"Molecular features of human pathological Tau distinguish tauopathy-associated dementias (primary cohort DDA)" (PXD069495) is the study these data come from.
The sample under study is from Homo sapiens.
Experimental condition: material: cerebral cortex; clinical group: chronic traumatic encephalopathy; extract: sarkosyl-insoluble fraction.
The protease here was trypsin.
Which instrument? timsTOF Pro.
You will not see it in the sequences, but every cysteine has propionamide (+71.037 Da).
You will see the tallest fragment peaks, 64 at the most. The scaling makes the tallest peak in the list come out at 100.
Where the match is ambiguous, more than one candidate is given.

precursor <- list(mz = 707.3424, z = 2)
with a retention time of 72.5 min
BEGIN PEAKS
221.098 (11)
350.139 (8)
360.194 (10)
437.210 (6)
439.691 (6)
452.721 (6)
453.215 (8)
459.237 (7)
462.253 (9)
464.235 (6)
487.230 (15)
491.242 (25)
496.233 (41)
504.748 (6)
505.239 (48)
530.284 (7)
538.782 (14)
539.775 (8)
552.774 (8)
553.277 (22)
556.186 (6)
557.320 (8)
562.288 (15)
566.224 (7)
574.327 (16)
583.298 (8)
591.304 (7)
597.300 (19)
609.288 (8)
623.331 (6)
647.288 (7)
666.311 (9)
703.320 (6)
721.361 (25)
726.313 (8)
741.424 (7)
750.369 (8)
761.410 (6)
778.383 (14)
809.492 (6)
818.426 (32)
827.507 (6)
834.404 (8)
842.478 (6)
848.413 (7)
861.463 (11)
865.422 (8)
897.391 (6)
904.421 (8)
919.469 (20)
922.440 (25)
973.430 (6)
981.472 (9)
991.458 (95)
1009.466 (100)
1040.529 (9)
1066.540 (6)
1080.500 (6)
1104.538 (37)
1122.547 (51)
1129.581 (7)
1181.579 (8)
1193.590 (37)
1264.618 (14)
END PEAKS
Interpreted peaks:
y2 +AM 221.098
b5 574.327
b6 +M[Oxidation] 721.361
b7 +G 778.383
b8 +S 865.422
b9 +G 922.440
b10 +S 1009.466
b11 +L 1122.547
b12 +A 1193.590
b13 +A 1264.618
b9-H2O 904.421
b10-H2O 991.458
b11-H2O 1104.538
a10 981.472
int PYV 360.194
Match: LPYVTM[Oxidation]GSGSLAAM
Certainty: high
Calculated monoisotopic mass: 1412.6680 Da; Precursor error: +1.6 ppm; Intensity explained: 47%; Cleavages seen: 9 of 13; Protein match: Proteasome subunit beta type-7 (PSMB7, Q99436); Residues: 165-178; Taxon: Homo sapiens; Peptide ends: one end was not made by the enzyme